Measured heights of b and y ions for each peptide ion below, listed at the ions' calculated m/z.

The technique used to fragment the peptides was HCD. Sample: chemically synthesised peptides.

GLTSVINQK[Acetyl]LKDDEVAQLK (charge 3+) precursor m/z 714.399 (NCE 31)
[147.113] 9 (y1),
[171.113] 20 (b2),
[260.197] 11 (y2),
[272.160] 10 (b3),
[388.255] 7 (y3),
[458.261] 1 (b5),
[459.293] 9 (y4),
[523.280] 7 (y9²⁺),
[558.361] 3 (y5),
[579.822] 2 (y10²⁺),
[664.875] 9 (y11²⁺),
[687.404] 5 (y6),
[728.904] 10 (y12²⁺),
[785.925] 54 (y13²⁺),
[802.430] 6 (y7),
[842.467] 100 (y14²⁺),
[892.002] 34 (y15²⁺),
[917.457] 15 (y8),
[935.518] 45 (y16²⁺),
[986.042] 37 (y17²⁺),
[1045.552] 14 (y9),
[1158.636] 13 (y10),
[1328.742] 4 (y11),
[1570.844] 2 (y13)

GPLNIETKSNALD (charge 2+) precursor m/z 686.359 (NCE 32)
[134.045] 17 (y1),
[155.081] 100 (b2),
[247.129] 38 (y2),
[268.166] 43 (b3),
[382.208] 50 (b4),
[495.293] 27 (b5),
[647.336] 20 (y6),
[748.384] 31 (y7),
[877.426] 65 (y8),
[940.510] 14 (b9),
[990.510] 27 (y9),
[1104.553] 31 (y10),
[1125.590] 32 (b11)

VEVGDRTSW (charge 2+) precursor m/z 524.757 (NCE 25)
[205.097] 7 (y1),
[229.118] 69 (b2),
[292.129] 3 (y2),
[328.187] 7 (b3),
[410.701] 15 (y7²⁺),
[475.222] 2 (y8²⁺),
[549.278] 2 (y4),
[664.305] 4 (y5),
[721.326] 49 (y6),
[757.384] 3 (b7),
[820.395] 100 (y7),
[844.416] 8 (b8),
[949.437] 15 (y8)

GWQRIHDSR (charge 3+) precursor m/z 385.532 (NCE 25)
[175.119] 13 (y1),
[244.108] 20 (b2),
[257.622] 5 (y4²⁺),
[262.151] 42 (y2),
[264.638] 4 (b4²⁺),
[377.178] 17 (y3),
[389.709] 3 (b6²⁺),
[392.215] 15 (y6²⁺),
[456.244] 100 (y7²⁺),
[514.237] 9 (y4),
[528.268] 6 (b4),
[549.284] 4 (y8²⁺),
[627.321] 2 (y5),
[641.352] 3 (b5)

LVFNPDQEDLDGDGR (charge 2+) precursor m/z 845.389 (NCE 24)
[213.160] 33 (b2),
[232.140] 11 (y2),
[347.167] 1 (y3),
[360.228] 14 (b3),
[404.189] 12 (y4),
[474.271] 24 (b4),
[519.216] 9 (y5),
[571.324] 1 (b5),
[608.757] 74 (y11²⁺),
[632.300] 7 (y6),
[665.779] 30 (y12²⁺),
[686.351] 3 (b6),
[739.313] 39 (y13²⁺),
[747.327] 11 (y7),
[788.847] 3 (y14²⁺),
[814.409] 2 (b7),
[876.369] 12 (y8),
[943.452] 2 (b8),
[1004.428] 9 (y9),
[1058.479] 1 (b9),
[1119.455] 8 (y10),
[1171.563] 1 (b10),
[1216.508] 100 (y11),
[1286.590] 2 (b11),
[1330.551] 22 (y12),
[1458.638] 1 (b13),
[1477.619] 17 (y13)

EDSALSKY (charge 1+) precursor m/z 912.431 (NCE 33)
[245.077] 21 (b2),
[310.176] 88 (y2),
[332.109] 56 (b3),
[397.208] 100 (y3),
[403.146] 88 (b4),
[510.292] 34 (y4),
[516.230] 40 (b5),
[581.329] 10 (y5),
[603.262] 19 (b6),
[668.361] 30 (y6),
[731.357] 10 (b7),
[783.388] 8 (y7)

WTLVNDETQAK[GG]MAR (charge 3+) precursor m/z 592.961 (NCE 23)
[175.119] 7 (y1),
[246.156] 6 (y2),
[288.134] 26 (b2),
[310.171] 3 (y4²⁺),
[345.689] 5 (y5²⁺),
[377.197] 14 (y3),
[401.218] 10 (b3),
[409.719] 6 (y6²⁺),
[460.243] 10 (y7²⁺),
[500.287] 5 (b4),
[524.764] 4 (y8²⁺),
[582.277] 8 (y9²⁺),
[619.334] 12 (y4),
[639.299] 39 (y10²⁺),
[688.833] 40 (y11²⁺),
[690.372] 23 (y5),
[729.357] 4 (b6),
[745.375] 100 (y12²⁺),
[766.364] 4 (b12²⁺),
[795.899] 41 (y13²⁺),
[818.430] 11 (y6),
[919.478] 10 (y7),
[1048.520] 3 (y8),
[1277.590] 4 (y10)

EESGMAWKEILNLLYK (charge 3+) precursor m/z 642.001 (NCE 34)
[147.113] 39 (y1),
[259.092] 23 (b2),
[310.176] 100 (y2),
[346.124] 1 (b3),
[382.239] 2 (y6²⁺),
[423.260] 36 (y3),
[536.344] 22 (y4),
[567.350] 37 (y9²⁺),
[650.387] 62 (y5),
[660.390] 18 (y10²⁺),
[695.908] 30 (y11²⁺),
[761.429] 14 (y12²⁺),
[763.471] 84 (y6),
[789.939] 22 (y13²⁺),
[833.455] 47 (y14²⁺),
[876.555] 35 (y7),
[897.977] 3 (y15²⁺),
[1005.598] 67 (y8),
[1048.440] 2 (b9),
[1133.693] 34 (y9),
[1319.772] 7 (y10),
[1390.809] 2 (y11)

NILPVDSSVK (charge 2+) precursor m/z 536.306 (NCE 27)
[228.134] 55 (b2),
[341.218] 22 (b3),
[366.200] 12 (y7²⁺),
[420.245] 3 (y4),
[422.742] 11 (y8²⁺),
[535.272] 2 (y5),
[634.341] 2 (y6),
[731.393] 100 (y7),
[844.477] 56 (y8)

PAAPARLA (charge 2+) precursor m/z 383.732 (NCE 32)
[169.097] 63 (b2),
[240.134] 16 (b3),
[264.169] 9 (y5²⁺),
[282.666] 1 (b6²⁺),
[359.240] 3 (y3),
[430.277] 6 (y4),
[527.330] 85 (y5),
[598.367] 76 (y6),
[669.404] 100 (y7)

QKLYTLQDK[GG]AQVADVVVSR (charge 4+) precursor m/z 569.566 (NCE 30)
[175.119] 11 (y1),
[230.648] 5 (y4²⁺),
[257.161] 3 (b2),
[262.151] 21 (y2),
[280.182] 3 (y5²⁺),
[317.682] 2 (b5²⁺),
[361.219] 84 (y3),
[370.245] 7 (b3),
[374.224] 1 (b6²⁺),
[435.238] 4 (b10³⁺),
[438.253] 3 (b7²⁺),
[460.288] 100 (y4),
[477.925] 2 (b11³⁺),
[495.766] 4 (b8²⁺),
[533.308] 7 (b4),
[559.356] 36 (y5),
[616.835] 3 (b9²⁺),
[634.356] 10 (b5),
[643.365] 7 (y11²⁺),
[652.354] 9 (b10²⁺),
[674.383] 97 (y6),
[700.878] 6 (y12²⁺),
[716.383] 20 (b11²⁺),
[745.420] 50 (y7),
[747.440] 13 (b6),
[764.908] 2 (y13²⁺),
[765.917] 10 (b12²⁺),
[801.436] 5 (b13²⁺),
[844.489] 12 (y8),
[858.949] 18 (b14²⁺),
[875.499] 3 (b7),
[908.484] 5 (b15²⁺),
[972.547] 7 (y9),
[990.525] 5 (b8),
[1043.584] 6 (y10)